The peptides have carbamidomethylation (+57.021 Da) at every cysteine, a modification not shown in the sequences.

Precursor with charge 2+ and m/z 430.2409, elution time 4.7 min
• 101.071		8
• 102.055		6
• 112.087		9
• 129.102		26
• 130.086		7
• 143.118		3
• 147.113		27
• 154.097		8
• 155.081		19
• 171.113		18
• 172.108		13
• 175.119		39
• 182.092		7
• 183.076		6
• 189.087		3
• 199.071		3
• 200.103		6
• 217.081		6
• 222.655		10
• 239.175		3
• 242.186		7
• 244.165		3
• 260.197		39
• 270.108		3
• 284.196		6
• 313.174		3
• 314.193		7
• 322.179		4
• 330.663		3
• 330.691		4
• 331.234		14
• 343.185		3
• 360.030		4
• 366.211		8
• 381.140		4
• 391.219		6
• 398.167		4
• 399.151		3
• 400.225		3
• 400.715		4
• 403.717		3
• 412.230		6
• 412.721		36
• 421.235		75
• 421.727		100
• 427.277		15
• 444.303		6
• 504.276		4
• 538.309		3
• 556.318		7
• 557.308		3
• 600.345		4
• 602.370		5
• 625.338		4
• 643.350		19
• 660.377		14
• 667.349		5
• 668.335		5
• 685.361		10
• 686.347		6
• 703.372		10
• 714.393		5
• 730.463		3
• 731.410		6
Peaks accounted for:
y1: 175.119
y3: 444.303
y5: 660.377
y5^2+: 330.691
y6: 731.410
y6^2+: 366.211
b2: 200.103
b6: 685.361
b6^2+: 343.185
y2-NH3: 314.193
y3-NH3: 427.277
y4-NH3: 556.318
y5-NH3: 643.350
y5-NH3^2+: 322.179
y6-NH3: 714.393
b2-H2O: 182.092
b2-NH3: 183.076
b3-NH3: 270.108
b4-H2O: 398.167
b4-NH3: 399.151
b6-H2O: 667.349
b6-NH3: 668.335
a1: 101.071
a2: 172.108
precursor-H2O^2+: 421.235
precursor-NH3^2+: 421.727
internal SE-CO: 189.087
internal SE-H2O: 199.071
internal SE: 217.081
Imm-E: 102.055
Imm-R-NH3: 112.087
ID: QASELRR
ID confidence: highly likely
Mods: none
Elemental formula: C34H62N14O12
Monoisotopic mass: 858.4672 Da
Matched intensity: 57%
Bonds covered: 4 of 6
Source protein: Xin actin-binding repeat-containing protein 1 (XIRP1, Q702N8)
Position in protein: 50-56
Observed mass: 858.467 Da

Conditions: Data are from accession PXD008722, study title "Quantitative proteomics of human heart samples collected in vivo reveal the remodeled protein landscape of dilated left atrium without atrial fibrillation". Taxon: Homo sapiens. Conditions of this sample: material: right atrium biopsy; clinical group: mitral valve regurgitation; fraction: 4. The protease here was trypsin. MS2 spectra: HCD, acquired on Q Exactive.